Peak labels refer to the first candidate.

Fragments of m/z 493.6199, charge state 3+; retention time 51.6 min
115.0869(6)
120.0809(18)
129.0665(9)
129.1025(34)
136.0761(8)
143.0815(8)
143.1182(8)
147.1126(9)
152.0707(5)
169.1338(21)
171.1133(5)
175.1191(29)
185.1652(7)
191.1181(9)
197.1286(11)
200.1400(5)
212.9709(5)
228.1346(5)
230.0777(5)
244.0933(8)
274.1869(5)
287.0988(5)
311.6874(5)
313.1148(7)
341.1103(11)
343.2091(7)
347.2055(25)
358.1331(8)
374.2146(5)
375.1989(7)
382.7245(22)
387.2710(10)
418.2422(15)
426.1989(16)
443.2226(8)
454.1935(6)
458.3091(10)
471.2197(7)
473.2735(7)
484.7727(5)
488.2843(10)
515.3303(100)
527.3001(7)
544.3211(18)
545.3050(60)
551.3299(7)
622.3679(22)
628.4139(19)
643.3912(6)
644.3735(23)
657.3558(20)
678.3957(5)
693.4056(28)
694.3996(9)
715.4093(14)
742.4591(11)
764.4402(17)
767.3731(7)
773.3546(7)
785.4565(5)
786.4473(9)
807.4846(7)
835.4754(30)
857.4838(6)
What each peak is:
115.0869 → internal AA-CO
143.0815 → internal AA
143.1182 → internal VA-CO
169.1338 → internal PV-CO
171.1133 → internal VA
175.1191 → y1
197.1286 → internal PV
228.1346 → internal AVG
311.6874 → b6++
347.2055 → b7++
374.2146 → b8-NH3++
375.1989 → y3
382.7245 → b8++
418.2422 → b9++
488.2843 → y4
544.3211 → b12-NH3++
545.3050 → y5
551.3299 → b5
622.3679 → b6
644.3735 → y6
693.4056 → b7
715.4093 → y7
764.4402 → b8
786.4473 → y8
807.4846 → a9
835.4754 → b9
857.4838 → y9
Proposed peptide: TRPPVAAAAVGLAQ[Deamidated]R (95%)
Modifications: deamidation on Q14 | Elemental formula: C64H111N21O19 | Calculated mass: 1477.8365 Da | Explained intensity: 49% | Bond coverage: 9 of 14 | Protein match: Medium-chain specific acyl-CoA dehydrogenase, mitochondrial (ACADM, Q3SZB4) | Measured neutral mass: 1477.838 Da | Residues whose order the peaks leave open: T1-V5, A13-Q14

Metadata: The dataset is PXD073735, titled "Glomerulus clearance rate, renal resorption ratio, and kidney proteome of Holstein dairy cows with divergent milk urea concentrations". The material is from Bos taurus. The sample: strain: German Holstein; material: kidney cortex and medulla; medium: total mixed ration, 15% crude protein. The protease used was trypsin. Note that the instrument was Q Exactive HF.